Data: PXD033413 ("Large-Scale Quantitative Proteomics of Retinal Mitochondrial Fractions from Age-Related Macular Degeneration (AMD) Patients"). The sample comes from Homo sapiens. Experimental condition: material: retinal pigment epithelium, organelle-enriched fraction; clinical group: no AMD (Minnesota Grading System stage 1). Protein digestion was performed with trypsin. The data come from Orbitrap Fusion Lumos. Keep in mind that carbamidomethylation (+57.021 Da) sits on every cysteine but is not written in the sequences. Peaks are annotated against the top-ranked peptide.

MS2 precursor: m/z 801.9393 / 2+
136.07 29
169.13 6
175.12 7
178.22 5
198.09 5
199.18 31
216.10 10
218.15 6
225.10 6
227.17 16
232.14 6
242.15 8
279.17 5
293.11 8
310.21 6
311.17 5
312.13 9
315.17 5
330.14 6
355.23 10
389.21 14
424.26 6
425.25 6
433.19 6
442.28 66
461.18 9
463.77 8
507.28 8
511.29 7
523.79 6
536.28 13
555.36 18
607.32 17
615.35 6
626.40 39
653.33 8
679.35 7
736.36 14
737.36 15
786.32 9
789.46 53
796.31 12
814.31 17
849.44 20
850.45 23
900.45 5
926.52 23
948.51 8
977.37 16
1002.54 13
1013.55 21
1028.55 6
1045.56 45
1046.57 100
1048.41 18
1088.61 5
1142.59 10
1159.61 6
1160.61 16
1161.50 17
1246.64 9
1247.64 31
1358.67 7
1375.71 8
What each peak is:
  199.18 a2+
  218.15 y2+
  227.17 b2+
  315.17 y3-NH3+
  389.21 y4+
  536.28 y5+
  1159.61 y11-NH3+
  1247.64 y12+
  1358.67 y13-H2O+
Peptide call: ILEATPLLESFGNAK (0.90)
Modifications: none
Chemical formula: C73H119N17O23
Calculated monoisotopic mass: 1601.8665 Da
Matched intensity: 14%
Backbone bonds with an ion: 5 of 14
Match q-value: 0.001
Protein match: Unconventional myosin-XV (MYO15A, Q9UKN7)
Location: 1347-1361
Residues the ladder does not order: A4-S10, G12-N13, A14-K15